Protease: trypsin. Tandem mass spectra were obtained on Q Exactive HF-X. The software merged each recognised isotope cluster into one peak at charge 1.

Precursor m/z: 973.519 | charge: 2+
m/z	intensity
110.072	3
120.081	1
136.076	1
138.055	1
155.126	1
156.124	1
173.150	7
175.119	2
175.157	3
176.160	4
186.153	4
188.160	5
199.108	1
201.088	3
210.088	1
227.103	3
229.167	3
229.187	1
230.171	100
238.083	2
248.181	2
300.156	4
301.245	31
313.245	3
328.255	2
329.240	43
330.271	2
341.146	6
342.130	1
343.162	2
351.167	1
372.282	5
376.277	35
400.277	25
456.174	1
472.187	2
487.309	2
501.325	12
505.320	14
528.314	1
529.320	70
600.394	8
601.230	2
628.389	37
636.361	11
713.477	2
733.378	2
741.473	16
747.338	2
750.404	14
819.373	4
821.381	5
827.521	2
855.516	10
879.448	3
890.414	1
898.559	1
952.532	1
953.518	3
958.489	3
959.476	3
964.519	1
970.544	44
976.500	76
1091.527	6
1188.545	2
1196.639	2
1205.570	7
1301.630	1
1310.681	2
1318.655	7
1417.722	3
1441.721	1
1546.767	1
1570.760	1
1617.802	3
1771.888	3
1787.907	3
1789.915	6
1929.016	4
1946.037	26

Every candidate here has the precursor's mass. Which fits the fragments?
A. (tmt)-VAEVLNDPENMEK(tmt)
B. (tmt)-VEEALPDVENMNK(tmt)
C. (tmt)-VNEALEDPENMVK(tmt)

Choice A ((tmt)-VAEVLNDPENMEK(tmt)).

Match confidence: 99%
Marked peaks: 199.11 is internal-PE-CO, 201.09 is internal-AE, 227.10 is internal-PE, 230.17 is intact tag, 300.16 is internal-AEV, 301.25 is a1, 329.24 is b1, 341.15 is internal-PEN, 342.13 is internal-DPE, 343.16 is internal-LND, 372.28 is a2, 376.28 is y1, 400.28 is b2, 456.17 is internal-NDPE, 472.19 is internal-PENM, 487.31 is y2-H2O, 501.33 is a3, 505.32 is y2, 529.32 is b3, 600.39 is a4, 601.23 is internal-PENME, 628.39 is b4, 636.36 is y3, 713.48 is a5, 733.38 is y4-NH3, 741.47 is b5, 750.40 is y4, 827.52 is a6, 855.52 is b6, 879.45 is y5, 952.53 is b7-H2O, 953.52 is b7-NH3, 958.49 is y6-H2O, 959.48 is y6-NH3, 964.52 is prec-H2O^2+, 970.54 is b7, 976.50 is y6, 1091.53 is y7, 1188.55 is y8-NH3, 1196.64 is b9, 1205.57 is y8, 1301.63 is y9-NH3, 1310.68 is b10, 1318.66 is y9, 1417.72 is y10, 1441.72 is b11, 1546.77 is y11, 1570.76 is b12, 1617.80 is y12, 1946.04 is prec